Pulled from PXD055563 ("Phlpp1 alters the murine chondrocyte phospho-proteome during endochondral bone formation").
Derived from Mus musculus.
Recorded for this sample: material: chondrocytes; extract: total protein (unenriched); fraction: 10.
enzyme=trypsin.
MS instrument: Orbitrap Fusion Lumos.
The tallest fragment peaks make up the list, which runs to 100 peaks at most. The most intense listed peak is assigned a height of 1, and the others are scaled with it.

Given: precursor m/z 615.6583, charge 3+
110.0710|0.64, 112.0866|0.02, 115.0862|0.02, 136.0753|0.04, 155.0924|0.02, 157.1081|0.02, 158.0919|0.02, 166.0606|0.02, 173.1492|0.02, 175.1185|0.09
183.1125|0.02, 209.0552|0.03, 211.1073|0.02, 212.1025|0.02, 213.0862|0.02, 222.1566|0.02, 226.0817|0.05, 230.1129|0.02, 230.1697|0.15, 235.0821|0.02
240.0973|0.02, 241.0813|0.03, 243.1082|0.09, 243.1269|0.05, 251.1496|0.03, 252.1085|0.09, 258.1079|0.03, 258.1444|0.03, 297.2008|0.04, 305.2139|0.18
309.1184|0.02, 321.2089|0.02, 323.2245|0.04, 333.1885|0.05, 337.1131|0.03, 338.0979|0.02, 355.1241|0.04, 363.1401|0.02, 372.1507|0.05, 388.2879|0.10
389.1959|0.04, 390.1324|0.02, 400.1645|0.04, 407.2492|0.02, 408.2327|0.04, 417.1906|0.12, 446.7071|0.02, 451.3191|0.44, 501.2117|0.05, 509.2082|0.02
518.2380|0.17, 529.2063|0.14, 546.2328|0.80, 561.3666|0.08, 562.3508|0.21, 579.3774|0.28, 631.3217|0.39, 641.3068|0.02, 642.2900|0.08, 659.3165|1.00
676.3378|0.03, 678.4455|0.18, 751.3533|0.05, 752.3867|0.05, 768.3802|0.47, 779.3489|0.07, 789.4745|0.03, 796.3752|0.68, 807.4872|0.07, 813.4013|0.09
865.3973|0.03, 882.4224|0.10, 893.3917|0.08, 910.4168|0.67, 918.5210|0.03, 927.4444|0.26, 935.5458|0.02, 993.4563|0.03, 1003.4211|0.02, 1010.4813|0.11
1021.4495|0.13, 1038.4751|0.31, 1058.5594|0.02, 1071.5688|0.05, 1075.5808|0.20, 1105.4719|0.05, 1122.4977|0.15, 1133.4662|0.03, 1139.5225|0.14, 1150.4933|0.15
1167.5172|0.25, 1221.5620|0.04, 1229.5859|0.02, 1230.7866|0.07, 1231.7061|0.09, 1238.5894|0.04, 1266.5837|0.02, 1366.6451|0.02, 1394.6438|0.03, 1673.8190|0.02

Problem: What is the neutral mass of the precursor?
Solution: From (m/z − 1.00728) × 3 we get 1843.953 Da.

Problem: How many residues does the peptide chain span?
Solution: Peptide length = 12 residues.

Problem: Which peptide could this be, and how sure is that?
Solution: RMEELHNQEVQK(tmtpro)
Match confidence: secure

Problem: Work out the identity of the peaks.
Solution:
| m/z | ion |
|---|---|
| 110.07 | immonium H |
| 112.09 | immonium R-NH3 |
| 230.11 | int QE-CO |
| 240.10 | int QE-H2O |
| 243.11 | int NQ |
| 251.15 | int LH |
| 252.11 | int HN |
| 258.11 | int QE |
| 305.21 | tag ion |
| 372.15 | int NQE |
| 389.20 | a(3) |
| 390.13 | int MEE |
| 400.16 | b(3)-NH3 |
| 417.19 | b(3) |
| 446.71 | b(7)-H2O++ |
| 451.32 | y(1) |
| 509.21 | int HNQE |
| 518.24 | a(4) |
| 529.21 | b(4)-NH3 |
| 546.23 | b(4) |
| 561.37 | y(2)-H2O |
| 562.35 | y(2)-NH3 |
| 579.38 | y(2) |
| 631.32 | a(5) |
| 641.31 | b(5)-H2O |
| 642.29 | b(5)-NH3 |
| 659.32 | b(5) |
| 678.45 | y(3) |
| 768.38 | a(6) |
| 779.35 | b(6)-NH3 |
| 789.47 | y(4)-H2O |
| 796.38 | b(6) |
| 807.49 | y(4) |
| 882.42 | a(7) |
| 893.39 | b(7)-NH3 |
| 910.42 | b(7) |
| 918.52 | y(5)-NH3 |
| 935.55 | y(5) |
| 1010.48 | a(8) |
| 1021.45 | b(8)-NH3 |
| 1038.48 | b(8) |
| 1139.52 | a(9) |
| 1150.49 | b(9)-NH3 |
| 1167.52 | b(9) |
| 1238.59 | a(10) |
| 1266.58 | b(10) |
| 1366.65 | a(11) |
| 1394.64 | b(11) |

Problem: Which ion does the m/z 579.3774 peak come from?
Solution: m/z 579.3774: y(2), the last 2 residues (QK), charge 1+.

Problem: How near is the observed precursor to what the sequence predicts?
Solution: The deviation from the calculated m/z of 615.6585 is -0.2 ppm.

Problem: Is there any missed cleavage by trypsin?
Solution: 1: after R1.